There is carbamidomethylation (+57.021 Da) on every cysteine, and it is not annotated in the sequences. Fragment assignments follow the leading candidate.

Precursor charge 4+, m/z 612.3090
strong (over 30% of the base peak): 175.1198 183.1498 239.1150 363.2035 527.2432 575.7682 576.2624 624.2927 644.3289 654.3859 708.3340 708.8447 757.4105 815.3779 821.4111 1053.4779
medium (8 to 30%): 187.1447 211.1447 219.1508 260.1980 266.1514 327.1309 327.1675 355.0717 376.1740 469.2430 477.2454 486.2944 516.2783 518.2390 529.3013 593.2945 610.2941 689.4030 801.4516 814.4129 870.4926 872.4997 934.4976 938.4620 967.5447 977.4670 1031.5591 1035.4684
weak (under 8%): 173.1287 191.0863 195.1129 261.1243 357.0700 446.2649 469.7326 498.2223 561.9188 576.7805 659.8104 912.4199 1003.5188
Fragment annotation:
260.1980: y2 +LK
446.2649: y4 +GE
593.2945: y5 +M[Oxidation]
708.3340: y6 +D
821.4111: y7 +L
934.4976: y8 +L
1031.5591: y9 +P
516.2783: y9(2+)
239.1150: b2 +TH
376.1740: b3 +H
938.4620: b8
469.7326: b8(2+)
1053.4779: b9 +D
527.2432: b9(2+)
575.7682: b10(2+) +P
624.2927: b11(2+) +P
529.3013: y5-CH4SO
576.2624: y5-NH3
644.3289: y6-CH4SO
757.4105: y7-CH4SO
870.4926: y8-CH4SO
967.5447: y9-CH4SO
1035.4684: b9-H2O
518.2390: b9-H2O(2+)
183.1498: int. PL-CO
195.1129: int. PP
211.1447: int. PL
266.1514: int. PPA
363.2035: int. PPPA
Candidate peptides:
1. THHGKDYVDPPPAPLLDM[Oxidation]GELK - 99%
PTMs: oxidation on M18 | Calculated monoisotopic mass: 2445.1998 Da | Mass error: +2.9 ppm | Intensity explained: 72% | Bond coverage: 13 of 21 | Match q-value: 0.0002 | Source protein: Aquaporin PIP2-7 (PIP2-7, P93004) | Observed mass: 2445.207 Da

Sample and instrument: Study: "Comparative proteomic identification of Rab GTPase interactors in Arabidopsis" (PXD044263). The specimen is from Arabidopsis thaliana. Sample conditions: strain: Col-0; material: roots; treatment: naphthyl acetic acid; dose: 5 µM; time: 3 days after treatment (17 days growth); medium: 0.3x Murashige and Skoog, 1% sucrose, liquid; extract: anti-GFP co-immunoprecipitation of crosslinked microsomes. The digest was prepared with trypsin. Which instrument? Q Exactive.